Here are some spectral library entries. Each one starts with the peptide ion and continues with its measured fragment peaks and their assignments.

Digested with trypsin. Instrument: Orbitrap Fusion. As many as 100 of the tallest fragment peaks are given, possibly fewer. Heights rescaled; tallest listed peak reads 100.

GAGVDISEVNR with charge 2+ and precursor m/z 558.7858
110.071 <2>
129.065 <7> b_2+
129.102 <37> int. GV-CO
130.086 <4>
136.075 <3>
141.065 <2>
147.112 <7>
157.096 <5> int. GV
157.133 <7>
167.081 <4>
173.449 <13>
175.118 <8> y_1+
183.112 <3> int. IS-H2O
185.128 <4>
185.164 <3>
186.087 <17> b_3+
195.076 <4>
199.180 <2>
201.123 <4> int. IS
213.160 <3>
214.118 <5> int. VN
226.118 <4>
229.118 <2> int. DI
239.150 <5>
240.133 <2>
244.128 <3>
256.165 <3>
257.160 <36> a_4+
260.196 <4>
272.124 <11> int. GVD
280.164 <2>
285.155 <10> b_4+
289.161 <4> y_2+
301.113 <4>
308.160 <3>
313.187 <7>
343.161 <2> int. EVN
354.175 <4>
357.214 <3>
372.185 <3> a_5+
382.170 <6> b_5-H2O+
385.208 <2> int. GVDI
386.208 <3>
388.229 <9> y_3+
392.647 <2>
400.182 <8> b_5+
401.653 <2>
405.224 <2>
413.281 <2>
414.198 <3>
461.789 <18>
465.769 <3>
468.247 <3>
474.307 <3>
474.802 <3>
476.253 <4>
483.310 <28>
485.273 <4> a_6+
495.257 <3> b_6-H2O+
498.187 <3>
502.334 <2>
513.265 <4> b_6+
517.272 <12> y_4+
520.288 <4>
522.810 <2>
523.946 <5>
527.713 <2>
528.220 <6>
536.225 <18>
536.303 <2>
549.236 <9>
549.781 <6> precursor-H2O++
550.279 <8>
574.283 <3>
585.291 <2>
596.185 <2>
604.304 <72> y_5+
615.416 <5>
619.354 <5>
633.337 <5>
673.348 <2>
684.361 <2>
686.404 <4>
687.409 <8>
715.846 <3>
717.387 <36> y_6+
728.495 <3>
730.872 <2>
747.398 <9>
770.398 <2>
814.399 <3> y_7-H2O+
815.396 <3>
819.495 <3>
832.414 <100> y_7+
855.464 <3>
860.479 <3>
930.529 <4>
931.513 <7>
969.545 <2>
988.503 <10> y_9+
Confidence: 0.99

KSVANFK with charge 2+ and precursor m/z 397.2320
101.107 <6> a_1+
102.091 <4>
110.071 <1>
111.092 <1>
112.075 <1>
120.080 <15> F immonium
129.102 <97> y_1-H2O+
130.086 <14> y_1-NH3+
136.075 <1>
147.112 <20> y_1+
151.086 <1>
153.102 <1>
158.092 <1> int. AN-CO
159.113 <5> int. SV-CO
169.097 <3> int. SV-H2O
171.112 <7> int. VA
173.128 <2>
173.425 <3>
175.119 <3>
181.097 <2>
186.087 <6> int. AN
186.124 <1>
187.107 <8> int. SV
197.092 <3>
198.123 <5> b_2-H2O+
199.107 <7> b_2-NH3+
214.118 <3>
216.134 <3> b_2+
231.149 <2>
234.123 <3> int. NF-CO
235.120 <2>
240.135 <2> y_4++
241.645 <6>
246.637 <2>
258.145 <5> int. SVA
262.119 <2> int. NF
262.153 <1>
276.170 <3> y_2-H2O+
279.181 <2>
280.165 <3>
281.166 <3>
285.155 <5> int. VAN
289.154 <1>
290.171 <8>
294.181 <25> y_2+
298.176 <2> b_3-NH3+
308.172 <1>
315.203 <1> b_3+
327.166 <2>
333.156 <4> int. ANF
344.193 <1>
345.224 <4>
346.177 <1>
347.192 <1>
352.677 <1>
354.178 <2>
355.162 <1>
356.160 <1>
363.202 <2>
368.231 <1> b_4-H2O+
369.214 <2> b_4-NH3+
372.188 <10> int. SVAN
379.713 <3>
380.208 <5>
382.172 <2>
385.149 <1>
386.239 <2> b_4+
388.226 <10> precursor-H2O++
388.720 <43> precursor-NH3++
391.197 <9> y_3-NH3+
404.230 <3>
408.224 <17> y_3+
432.225 <2> int. VANF
438.236 <1>
444.224 <2>
462.235 <7> y_4-NH3+
465.247 <2>
466.233 <1>
474.235 <2>
479.261 <32> y_4+
482.279 <3>
483.258 <10> b_5-NH3+
491.262 <4>
500.282 <2> b_5+
501.249 <3>
502.234 <4>
519.257 <8>
561.306 <1> y_5-NH3+
578.329 <29> y_5+
589.301 <1>
602.331 <2>
612.316 <1>
619.353 <2> a_6+
629.340 <1> b_6-H2O+
630.327 <4> b_6-NH3+
647.351 <7> b_6+
648.341 <7> y_6-NH3+
665.361 <100> y_6+
666.494 <1>
675.345 <9>
Confidence: 0.99